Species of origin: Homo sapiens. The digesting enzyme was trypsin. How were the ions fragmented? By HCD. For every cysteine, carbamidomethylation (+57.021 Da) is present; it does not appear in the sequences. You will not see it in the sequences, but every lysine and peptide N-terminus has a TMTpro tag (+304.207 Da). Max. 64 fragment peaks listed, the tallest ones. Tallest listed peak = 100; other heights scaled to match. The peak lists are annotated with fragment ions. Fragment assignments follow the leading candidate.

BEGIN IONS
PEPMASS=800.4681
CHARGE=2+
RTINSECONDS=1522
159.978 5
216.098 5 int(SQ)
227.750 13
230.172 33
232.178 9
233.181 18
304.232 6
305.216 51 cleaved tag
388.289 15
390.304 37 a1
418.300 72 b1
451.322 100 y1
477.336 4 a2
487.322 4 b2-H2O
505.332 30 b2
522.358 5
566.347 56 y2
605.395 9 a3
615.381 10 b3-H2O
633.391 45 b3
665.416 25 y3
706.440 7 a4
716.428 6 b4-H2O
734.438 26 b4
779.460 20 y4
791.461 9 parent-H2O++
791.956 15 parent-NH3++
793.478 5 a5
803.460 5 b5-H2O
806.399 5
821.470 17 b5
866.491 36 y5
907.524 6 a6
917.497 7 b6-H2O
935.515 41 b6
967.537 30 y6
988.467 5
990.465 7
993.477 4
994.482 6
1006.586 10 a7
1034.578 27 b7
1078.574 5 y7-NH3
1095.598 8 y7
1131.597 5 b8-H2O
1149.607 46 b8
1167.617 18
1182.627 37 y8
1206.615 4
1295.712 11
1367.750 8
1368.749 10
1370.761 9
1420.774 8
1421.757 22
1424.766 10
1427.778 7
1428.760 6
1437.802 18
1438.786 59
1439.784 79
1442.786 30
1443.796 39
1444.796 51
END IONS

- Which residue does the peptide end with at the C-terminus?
  It is lysine (K).

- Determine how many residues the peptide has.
  Length: 9 residues.

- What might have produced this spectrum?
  {"LSQTSNVDK": 0.90}